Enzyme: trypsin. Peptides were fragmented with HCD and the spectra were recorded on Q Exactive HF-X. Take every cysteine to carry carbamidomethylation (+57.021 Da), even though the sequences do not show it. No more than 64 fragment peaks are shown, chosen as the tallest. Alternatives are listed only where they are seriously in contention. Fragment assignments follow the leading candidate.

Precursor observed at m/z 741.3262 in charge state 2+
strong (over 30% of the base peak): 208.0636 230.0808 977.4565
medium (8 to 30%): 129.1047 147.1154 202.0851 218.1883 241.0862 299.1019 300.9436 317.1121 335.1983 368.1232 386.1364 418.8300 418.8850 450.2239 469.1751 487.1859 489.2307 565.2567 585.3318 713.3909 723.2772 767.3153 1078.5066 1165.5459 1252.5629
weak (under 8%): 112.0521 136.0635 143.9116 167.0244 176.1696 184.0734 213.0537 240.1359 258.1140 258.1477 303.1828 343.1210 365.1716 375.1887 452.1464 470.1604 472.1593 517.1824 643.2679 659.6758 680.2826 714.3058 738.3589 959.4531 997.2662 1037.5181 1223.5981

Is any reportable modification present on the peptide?
Modified: yes (deamidation on N11).

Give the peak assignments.
y1 +K	147.1154
y3 +ST	335.1983
y4 +N[Deamidated]	450.2239
y5 +D	565.2567
y6 +D	680.2826
y7 +S	767.3153
y9 +PL	977.4565
y9++	489.2307
y10 +T	1078.5066
y11 +S	1165.5459
y12 +S	1252.5629
b2 +ND	230.0808
b3 +S	317.1121
y1-H2O	129.1047
y9-H2O	959.4531
b2-NH3	213.0537
b3-H2O	299.1019
b4-H2O	386.1364
b5-H2O	487.1859
a2	202.0851
PLSDDN[Deamidated] internal	643.2679

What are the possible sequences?
#1 NDSSTPLSDDN[Deamidated]STK, very high

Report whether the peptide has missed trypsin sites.
Zero missed sites.

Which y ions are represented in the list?
y1, y3, y4, y5, y6, y7, y9, y10, y11 and y12.

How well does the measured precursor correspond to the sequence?
Since the calculated m/z is 741.3155, the error works out to +14.4 ppm.